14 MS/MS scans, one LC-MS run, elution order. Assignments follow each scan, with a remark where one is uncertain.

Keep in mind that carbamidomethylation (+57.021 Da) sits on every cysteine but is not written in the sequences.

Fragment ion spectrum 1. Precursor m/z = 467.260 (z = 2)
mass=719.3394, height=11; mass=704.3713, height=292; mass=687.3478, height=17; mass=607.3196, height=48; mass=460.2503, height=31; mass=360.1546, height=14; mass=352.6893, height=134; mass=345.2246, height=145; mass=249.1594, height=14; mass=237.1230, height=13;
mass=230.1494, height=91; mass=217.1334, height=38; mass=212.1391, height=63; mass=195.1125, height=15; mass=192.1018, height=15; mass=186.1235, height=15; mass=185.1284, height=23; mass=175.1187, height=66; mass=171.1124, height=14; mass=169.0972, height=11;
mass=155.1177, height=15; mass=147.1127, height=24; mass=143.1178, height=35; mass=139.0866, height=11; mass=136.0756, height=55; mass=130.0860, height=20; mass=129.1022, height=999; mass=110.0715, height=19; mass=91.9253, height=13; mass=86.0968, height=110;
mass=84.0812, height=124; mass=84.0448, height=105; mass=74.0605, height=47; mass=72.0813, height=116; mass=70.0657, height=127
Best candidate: TKPFDGIR, 0.95
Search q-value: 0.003; From protein: Adenosylhomocysteinase (ahcY, A3DEQ3); Stretches of unproven order: T1-K2, G6-I7
Fragment matches: y1 (175.1187), y3 (345.2246), y4 (460.2503), y5 (607.3196), y6 (704.3713), y6^2+ (352.6893), b2 (230.1494), y6-NH3 (687.3478), b2-H2O (212.1391), a1 (74.0605), internal GI-CO (143.1178), internal GI (171.1124), internal PFD (360.1546), imm P (70.0657), imm K-NH3 (84.0812), imm L/I (86.0968)

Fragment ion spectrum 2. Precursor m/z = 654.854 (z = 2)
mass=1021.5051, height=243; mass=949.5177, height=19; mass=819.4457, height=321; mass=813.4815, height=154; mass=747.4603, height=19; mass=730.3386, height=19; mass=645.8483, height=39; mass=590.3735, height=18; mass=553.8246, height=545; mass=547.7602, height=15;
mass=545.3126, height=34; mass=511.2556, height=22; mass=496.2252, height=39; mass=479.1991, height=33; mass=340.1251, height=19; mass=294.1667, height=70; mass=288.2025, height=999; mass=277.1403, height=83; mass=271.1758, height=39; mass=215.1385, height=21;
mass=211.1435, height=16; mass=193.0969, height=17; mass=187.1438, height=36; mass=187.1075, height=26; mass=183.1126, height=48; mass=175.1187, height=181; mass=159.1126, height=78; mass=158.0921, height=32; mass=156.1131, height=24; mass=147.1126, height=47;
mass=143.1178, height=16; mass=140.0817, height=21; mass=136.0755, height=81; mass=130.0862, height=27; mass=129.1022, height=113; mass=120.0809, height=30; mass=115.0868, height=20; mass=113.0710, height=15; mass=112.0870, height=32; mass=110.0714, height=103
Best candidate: SDHRPILSDLR, 0.90
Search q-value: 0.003; Stretches of unproven order: S1-D2, P5-L7, S8-D9
Fragment matches: y1 (175.1187), y2 (288.2025), y7 (813.4815), y9^2+ (553.8246), b3 (340.1251), b4 (496.2252), b7 (819.4457), b9 (1021.5051), b9^2+ (511.2556), y1-NH3 (158.0921), y2-NH3 (271.1758), y9-NH3^2+ (545.3126), b4-NH3 (479.1991), precursor-H2O^2+ (645.8483), internal PI (211.1435), internal HR (294.1667), imm H (110.0714), imm R-NH3 (112.0870)

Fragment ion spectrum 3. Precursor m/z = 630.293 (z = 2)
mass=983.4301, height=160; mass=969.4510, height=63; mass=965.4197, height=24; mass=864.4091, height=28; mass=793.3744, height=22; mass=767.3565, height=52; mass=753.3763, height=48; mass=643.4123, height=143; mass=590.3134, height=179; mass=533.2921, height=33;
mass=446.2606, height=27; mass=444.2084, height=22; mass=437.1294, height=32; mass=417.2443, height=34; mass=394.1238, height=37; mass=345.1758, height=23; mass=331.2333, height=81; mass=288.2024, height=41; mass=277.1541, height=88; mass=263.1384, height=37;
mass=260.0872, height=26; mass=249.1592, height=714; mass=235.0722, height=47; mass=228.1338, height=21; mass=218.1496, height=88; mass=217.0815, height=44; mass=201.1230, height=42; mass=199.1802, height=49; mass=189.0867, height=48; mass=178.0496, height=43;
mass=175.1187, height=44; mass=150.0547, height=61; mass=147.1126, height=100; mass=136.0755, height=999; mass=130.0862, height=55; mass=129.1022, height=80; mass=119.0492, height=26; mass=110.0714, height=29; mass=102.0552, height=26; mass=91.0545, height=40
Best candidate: none found

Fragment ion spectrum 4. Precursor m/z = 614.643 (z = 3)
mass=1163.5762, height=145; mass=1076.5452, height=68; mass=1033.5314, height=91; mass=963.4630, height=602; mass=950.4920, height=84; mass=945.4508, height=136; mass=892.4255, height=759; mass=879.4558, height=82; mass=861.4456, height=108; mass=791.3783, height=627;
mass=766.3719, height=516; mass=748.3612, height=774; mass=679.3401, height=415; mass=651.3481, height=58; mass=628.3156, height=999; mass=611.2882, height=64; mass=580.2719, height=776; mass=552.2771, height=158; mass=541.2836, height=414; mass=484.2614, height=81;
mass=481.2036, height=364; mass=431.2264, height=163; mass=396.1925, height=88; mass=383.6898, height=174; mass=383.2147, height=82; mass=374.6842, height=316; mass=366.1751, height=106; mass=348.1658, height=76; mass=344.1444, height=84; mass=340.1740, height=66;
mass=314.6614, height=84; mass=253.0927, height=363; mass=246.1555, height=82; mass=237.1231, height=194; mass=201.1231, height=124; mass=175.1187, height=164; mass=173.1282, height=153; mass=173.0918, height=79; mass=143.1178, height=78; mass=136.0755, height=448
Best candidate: VFEALCKDISSFGVNR, 0.30; alternatively none of these, 0.70
Fragment matches: y1 (175.1187), y6 (679.3401), y6^2+ (340.1740), y7 (766.3719), y7^2+ (383.6898), y8 (879.4558), b8 (963.4630), b9 (1076.5452), b10 (1163.5762), y7-H2O (748.3612), y7-H2O^2+ (374.6842), y8-H2O (861.4456), y8-H2O^2+ (431.2264), b8-H2O (945.4508)

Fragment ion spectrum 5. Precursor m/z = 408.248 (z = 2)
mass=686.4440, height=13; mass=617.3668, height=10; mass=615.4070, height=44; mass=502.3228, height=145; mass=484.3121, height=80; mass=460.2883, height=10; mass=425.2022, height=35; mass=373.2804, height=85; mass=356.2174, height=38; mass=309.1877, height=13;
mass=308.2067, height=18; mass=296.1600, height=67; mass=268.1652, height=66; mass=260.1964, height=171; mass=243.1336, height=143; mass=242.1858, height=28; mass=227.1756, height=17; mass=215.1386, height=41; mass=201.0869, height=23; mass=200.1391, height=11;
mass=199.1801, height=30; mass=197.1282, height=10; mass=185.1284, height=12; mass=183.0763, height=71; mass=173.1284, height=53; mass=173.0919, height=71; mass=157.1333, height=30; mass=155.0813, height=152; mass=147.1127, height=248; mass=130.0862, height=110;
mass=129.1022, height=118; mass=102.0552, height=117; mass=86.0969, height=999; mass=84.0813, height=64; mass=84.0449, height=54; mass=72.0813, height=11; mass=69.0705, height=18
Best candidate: EAIEILK, 0.90
Stretches of unproven order: none
Fragment matches: y1 (147.1127), y2 (260.1964), y3 (373.2804), y4 (502.3228), y5 (615.4070), y5^2+ (308.2067), y6 (686.4440), b2 (201.0869), y1-H2O (129.1022), y1-NH3 (130.0862), y2-H2O (242.1858), y4-H2O (484.3121), b2-H2O (183.0763), b3-H2O (296.1600), b4-H2O (425.2022), a1 (102.0552), a2 (173.0919), internal AI-CO (157.1333), internal AI (185.1284), internal IL-CO (199.1801), internal IE-CO (215.1386), internal IL (227.1756), internal IE (243.1336), internal IEI (356.2174), imm E-H2O (84.0449), imm K-NH3 (84.0813), imm L/I (86.0969)

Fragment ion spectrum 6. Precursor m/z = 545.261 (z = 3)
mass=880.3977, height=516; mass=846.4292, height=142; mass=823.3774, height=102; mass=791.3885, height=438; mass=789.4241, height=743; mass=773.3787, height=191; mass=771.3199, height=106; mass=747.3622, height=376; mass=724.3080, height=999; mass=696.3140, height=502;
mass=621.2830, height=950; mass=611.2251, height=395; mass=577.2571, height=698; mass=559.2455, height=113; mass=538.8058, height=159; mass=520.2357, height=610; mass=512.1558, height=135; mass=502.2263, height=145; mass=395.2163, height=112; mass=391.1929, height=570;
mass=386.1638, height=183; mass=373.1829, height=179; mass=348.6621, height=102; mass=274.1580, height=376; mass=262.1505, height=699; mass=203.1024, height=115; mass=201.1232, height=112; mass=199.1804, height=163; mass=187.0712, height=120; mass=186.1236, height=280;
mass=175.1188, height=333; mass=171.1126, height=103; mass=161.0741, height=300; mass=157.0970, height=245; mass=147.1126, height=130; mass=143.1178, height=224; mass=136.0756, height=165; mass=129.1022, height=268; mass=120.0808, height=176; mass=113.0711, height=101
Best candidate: none found

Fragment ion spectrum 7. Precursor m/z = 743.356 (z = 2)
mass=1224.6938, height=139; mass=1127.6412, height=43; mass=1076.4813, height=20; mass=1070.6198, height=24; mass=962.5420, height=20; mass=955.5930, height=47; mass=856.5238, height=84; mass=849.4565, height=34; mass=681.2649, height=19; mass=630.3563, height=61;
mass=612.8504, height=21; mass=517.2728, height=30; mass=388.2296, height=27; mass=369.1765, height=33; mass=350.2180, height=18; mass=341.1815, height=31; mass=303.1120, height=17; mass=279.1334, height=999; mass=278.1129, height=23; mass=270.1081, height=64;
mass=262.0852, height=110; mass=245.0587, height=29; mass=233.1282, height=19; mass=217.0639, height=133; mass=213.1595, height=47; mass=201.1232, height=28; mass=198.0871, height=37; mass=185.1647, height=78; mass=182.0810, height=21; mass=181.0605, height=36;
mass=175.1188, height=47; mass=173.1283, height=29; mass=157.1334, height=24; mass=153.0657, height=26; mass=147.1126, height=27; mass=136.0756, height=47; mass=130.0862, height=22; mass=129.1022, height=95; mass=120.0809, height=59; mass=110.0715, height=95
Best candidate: no reliable match

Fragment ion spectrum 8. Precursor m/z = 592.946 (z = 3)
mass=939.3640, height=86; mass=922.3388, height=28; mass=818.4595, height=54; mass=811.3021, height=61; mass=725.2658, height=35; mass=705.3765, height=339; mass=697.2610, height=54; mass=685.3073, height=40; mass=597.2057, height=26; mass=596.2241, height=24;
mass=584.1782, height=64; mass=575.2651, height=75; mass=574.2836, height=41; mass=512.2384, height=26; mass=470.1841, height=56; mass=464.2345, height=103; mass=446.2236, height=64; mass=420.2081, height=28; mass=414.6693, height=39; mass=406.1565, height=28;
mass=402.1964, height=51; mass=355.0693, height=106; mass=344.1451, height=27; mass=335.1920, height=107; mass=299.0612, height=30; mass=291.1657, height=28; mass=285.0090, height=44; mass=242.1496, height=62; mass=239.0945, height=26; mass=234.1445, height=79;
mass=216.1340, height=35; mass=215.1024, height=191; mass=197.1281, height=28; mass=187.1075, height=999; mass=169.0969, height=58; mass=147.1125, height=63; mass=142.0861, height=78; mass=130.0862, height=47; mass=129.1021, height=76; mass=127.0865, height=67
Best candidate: unknown

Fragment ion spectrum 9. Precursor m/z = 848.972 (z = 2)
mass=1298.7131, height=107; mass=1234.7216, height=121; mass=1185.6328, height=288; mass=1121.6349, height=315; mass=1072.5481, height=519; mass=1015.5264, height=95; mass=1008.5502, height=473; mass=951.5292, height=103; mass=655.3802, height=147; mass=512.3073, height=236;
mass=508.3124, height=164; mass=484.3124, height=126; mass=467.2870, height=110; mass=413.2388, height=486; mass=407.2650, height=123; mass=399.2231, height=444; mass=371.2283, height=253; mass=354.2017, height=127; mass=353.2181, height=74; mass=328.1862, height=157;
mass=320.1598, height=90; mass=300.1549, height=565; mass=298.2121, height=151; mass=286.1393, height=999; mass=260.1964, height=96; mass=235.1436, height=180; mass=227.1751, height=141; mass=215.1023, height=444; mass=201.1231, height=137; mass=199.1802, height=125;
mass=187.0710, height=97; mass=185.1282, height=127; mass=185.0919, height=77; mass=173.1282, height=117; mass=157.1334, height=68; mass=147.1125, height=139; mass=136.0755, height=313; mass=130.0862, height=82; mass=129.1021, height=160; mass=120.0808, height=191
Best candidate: ALDVLSFQNSKALYK, 0.75; alternatively none of these, 0.25
Fragment matches: y1 (147.1125), y8 (951.5292), y10 (1185.6328), y11 (1298.7131), b2 (185.1282), b3 (300.1549), b4 (399.2231), b5 (512.3073), y1-H2O (129.1021), y1-NH3 (130.0862), a2 (157.1334), a4 (371.2283), a5 (484.3124), internal LDV (328.1862), imm F (120.0808), imm Y (136.0755)

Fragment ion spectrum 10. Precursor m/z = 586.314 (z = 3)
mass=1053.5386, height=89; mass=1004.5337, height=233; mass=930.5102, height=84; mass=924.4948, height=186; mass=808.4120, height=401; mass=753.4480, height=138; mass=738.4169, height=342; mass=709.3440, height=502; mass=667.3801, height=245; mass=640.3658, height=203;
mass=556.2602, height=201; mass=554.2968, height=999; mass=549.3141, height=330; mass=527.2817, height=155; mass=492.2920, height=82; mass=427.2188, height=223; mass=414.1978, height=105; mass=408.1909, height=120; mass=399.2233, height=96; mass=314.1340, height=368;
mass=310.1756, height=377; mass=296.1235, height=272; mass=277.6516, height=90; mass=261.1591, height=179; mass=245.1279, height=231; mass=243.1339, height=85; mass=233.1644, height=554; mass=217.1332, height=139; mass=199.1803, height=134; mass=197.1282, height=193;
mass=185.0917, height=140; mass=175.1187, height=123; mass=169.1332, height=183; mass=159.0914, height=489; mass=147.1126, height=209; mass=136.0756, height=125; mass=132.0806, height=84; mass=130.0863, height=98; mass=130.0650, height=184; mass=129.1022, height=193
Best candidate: unknown

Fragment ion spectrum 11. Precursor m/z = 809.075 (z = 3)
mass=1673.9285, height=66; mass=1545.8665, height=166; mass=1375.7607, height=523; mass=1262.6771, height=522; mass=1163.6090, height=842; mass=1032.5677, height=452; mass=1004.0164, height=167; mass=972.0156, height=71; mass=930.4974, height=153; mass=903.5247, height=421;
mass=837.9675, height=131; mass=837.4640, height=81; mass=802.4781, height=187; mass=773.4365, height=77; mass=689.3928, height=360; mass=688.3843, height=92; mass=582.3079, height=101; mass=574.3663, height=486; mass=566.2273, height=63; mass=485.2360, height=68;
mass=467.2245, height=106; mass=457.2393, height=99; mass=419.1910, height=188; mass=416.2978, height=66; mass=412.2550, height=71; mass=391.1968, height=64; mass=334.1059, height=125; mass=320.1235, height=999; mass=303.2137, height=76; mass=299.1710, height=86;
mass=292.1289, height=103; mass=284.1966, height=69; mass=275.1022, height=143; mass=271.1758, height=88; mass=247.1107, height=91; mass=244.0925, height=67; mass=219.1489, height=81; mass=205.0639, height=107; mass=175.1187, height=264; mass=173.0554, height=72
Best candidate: unknown

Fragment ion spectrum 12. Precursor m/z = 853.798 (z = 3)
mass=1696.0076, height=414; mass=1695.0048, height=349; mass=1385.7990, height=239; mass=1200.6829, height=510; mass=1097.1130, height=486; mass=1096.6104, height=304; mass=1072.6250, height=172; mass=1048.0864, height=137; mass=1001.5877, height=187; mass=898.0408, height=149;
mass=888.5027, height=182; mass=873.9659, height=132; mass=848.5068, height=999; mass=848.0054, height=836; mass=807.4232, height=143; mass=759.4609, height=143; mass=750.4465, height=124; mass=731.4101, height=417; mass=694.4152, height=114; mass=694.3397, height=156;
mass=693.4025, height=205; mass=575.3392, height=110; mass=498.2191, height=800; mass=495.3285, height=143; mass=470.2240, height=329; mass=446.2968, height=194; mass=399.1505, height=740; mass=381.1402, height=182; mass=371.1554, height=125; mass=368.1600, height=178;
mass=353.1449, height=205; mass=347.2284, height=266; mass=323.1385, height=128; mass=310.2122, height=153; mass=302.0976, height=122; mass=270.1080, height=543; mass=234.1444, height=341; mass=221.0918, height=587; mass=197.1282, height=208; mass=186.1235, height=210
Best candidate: unknown

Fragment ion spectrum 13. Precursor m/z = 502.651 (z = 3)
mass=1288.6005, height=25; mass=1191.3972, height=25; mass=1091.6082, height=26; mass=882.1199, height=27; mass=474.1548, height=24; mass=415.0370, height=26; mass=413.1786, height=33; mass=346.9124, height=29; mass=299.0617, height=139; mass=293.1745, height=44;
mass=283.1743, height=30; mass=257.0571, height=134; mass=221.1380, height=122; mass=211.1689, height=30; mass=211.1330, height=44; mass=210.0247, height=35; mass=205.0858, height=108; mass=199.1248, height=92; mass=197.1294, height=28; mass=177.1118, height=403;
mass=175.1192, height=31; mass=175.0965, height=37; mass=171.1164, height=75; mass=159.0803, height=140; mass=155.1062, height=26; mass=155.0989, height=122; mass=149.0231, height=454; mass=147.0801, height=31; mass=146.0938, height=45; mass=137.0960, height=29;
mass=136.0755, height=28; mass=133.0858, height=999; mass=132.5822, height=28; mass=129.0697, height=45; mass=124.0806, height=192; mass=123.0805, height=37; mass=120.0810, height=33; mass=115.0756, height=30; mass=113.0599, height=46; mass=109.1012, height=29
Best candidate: no confident match

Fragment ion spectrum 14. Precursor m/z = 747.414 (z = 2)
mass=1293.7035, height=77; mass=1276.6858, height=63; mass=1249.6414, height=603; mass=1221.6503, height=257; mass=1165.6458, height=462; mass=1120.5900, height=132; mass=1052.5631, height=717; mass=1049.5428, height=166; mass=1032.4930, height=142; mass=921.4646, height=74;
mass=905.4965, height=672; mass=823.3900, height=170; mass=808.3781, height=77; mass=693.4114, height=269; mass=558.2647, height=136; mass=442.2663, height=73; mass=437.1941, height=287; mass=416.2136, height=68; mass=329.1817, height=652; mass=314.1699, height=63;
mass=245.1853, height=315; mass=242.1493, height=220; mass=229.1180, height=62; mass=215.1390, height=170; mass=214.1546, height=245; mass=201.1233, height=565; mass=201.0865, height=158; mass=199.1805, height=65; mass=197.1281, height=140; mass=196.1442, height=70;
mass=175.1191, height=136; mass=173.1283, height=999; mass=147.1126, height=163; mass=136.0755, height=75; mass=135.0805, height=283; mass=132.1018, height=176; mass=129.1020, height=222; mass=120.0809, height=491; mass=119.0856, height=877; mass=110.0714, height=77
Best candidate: unassigned

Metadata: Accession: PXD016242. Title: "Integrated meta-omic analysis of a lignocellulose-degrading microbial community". Conditions of this sample: organism: SEM1b microbial consortium (Ruminiclostridium thermocellum, Coprothermobacter proteolyticus, Methanothermobacter thermautotrophicus and others); material: cells from culture; medium: spruce cellulose medium; time: 13 h. The protein sample was treated with trypsin for digestion. Data were collected with HCD fragmentation on Q Exactive.